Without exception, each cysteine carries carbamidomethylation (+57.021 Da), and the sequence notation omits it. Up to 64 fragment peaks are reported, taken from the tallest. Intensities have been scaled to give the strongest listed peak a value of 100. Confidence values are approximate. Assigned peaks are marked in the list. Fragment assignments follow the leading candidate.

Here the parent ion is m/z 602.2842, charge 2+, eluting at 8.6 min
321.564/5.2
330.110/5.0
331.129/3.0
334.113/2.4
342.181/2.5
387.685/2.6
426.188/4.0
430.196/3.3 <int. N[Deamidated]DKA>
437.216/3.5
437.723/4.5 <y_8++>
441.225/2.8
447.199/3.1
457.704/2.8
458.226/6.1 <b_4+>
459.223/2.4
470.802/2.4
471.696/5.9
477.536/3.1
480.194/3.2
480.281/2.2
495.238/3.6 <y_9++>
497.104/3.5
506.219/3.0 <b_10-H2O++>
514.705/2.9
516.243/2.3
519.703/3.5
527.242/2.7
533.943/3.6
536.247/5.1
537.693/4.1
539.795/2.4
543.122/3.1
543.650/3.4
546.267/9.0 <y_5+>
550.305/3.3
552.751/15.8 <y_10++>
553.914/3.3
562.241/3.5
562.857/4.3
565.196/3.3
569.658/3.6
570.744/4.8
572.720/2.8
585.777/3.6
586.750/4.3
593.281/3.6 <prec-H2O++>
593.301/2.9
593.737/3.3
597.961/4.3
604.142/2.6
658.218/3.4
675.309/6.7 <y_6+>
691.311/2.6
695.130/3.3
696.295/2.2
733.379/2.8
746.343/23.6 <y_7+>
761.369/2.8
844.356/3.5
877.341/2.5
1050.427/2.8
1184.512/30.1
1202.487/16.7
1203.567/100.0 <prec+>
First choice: VN[Deamidated]DKAEADANR - firm, 99%
Mods: deamidation on N2; Molecular formula: C47H78N16O21; Explained intensity: 45%; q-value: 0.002; From protein: Tyrosine--tRNA ligase (tyrS, B8GWL9); Taxon: Caulobacter vibrioides; Observed mass: 1202.554 Da

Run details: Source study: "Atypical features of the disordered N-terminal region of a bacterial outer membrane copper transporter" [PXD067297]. Sample species: Caulobacter vibrioides NA1000. Caulobacter vibrioides strains with mutated or truncated PcoB (outer membrane copper transporter) and PcoA were compared by proteomics of periplasmic/outer membrane fractions. The study asks how the PcoB N-terminal domain affects PcoA and PcoB abundance and stability. Sample details: strain: NA1000; medium: PYE. Digestion enzyme: trypsin. Acquisition was done on timsTOF Pro.